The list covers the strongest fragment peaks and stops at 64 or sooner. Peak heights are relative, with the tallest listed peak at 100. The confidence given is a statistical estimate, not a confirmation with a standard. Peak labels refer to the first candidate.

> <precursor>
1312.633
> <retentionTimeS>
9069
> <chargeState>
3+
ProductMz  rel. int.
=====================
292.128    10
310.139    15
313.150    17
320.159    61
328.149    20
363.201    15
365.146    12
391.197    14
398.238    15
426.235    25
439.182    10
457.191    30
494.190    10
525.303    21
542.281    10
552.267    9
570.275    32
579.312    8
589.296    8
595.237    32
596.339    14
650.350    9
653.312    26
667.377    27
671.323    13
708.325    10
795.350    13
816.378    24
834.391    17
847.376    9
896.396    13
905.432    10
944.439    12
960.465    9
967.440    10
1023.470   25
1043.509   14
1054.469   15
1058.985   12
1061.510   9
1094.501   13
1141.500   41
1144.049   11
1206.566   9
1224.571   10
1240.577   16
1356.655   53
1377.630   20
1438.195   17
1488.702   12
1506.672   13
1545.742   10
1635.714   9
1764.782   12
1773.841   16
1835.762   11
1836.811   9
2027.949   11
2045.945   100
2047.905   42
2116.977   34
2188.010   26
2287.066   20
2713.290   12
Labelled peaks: 365.15: y3 +CDK | 494.19: y4 +E | 595.24: y5 +T | 708.33: y6 +I | 795.35: y7 +S | 896.40: y8 +T | 967.44: y9 +A | 1054.47: y10 +S | 1141.50: y11 +S | 1240.58: y12 +V | 1377.63: y13 +H | 1506.67: y14 +E | 1635.71: y15 +E | 1764.78: y16 +E | 1835.76: y17 +A | 2045.95: y19 +PL | 1023.47: y19^2 | 2116.98: y20 +A | 1058.99: y20^2 | 2188.01: y21 +A | 1094.50: y21^2 | 2287.07: y22 +V | 1144.05: y22^2 | 1356.66: y26^2 | 1438.20: y27^2 +Y | 1488.70: y28^2 +T | 320.16: b3 +VYG | 391.20: b4 +A | 847.38: b8 | 960.47: b9 +L | 1061.51: b10 +T | 1224.57: b11 +Y | 2027.95: y19-H2O | 1043.51: b10-H2O | 1206.57: b11-H2O | 363.20: a4 | 292.13: int. YGA | 310.14: int. PET-H2O | 313.15: int. PTN | 328.15: int. PET | 398.24: int. NIVA | 426.24: int. PTNI | 457.19: int. PETE | 525.30: int. PTNIV | 570.28: int. PETEL | 596.34: int. PTNIVA | 671.32: int. PETELT
Proposed sequence: VYGAPETELTYPTNIVAAPLAEEEHVSSATSITECDK - 0.99
Modifications: none | Calculated mass: 3934.8670 Da | Bond coverage: 25 of 36 | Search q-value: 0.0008 | Observed mass: 3934.877 Da

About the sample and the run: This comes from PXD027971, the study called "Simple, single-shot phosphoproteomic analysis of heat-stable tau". Organisms in this study: Macaca mulatta and Rattus norvegicus. Sample details: material: dorsolateral prefrontal cortex; time: 15.5 years of age; age group: young; extract: heat-stable fraction, total lysate (unenriched). The digestion used trypsin. Instrument = Q Exactive.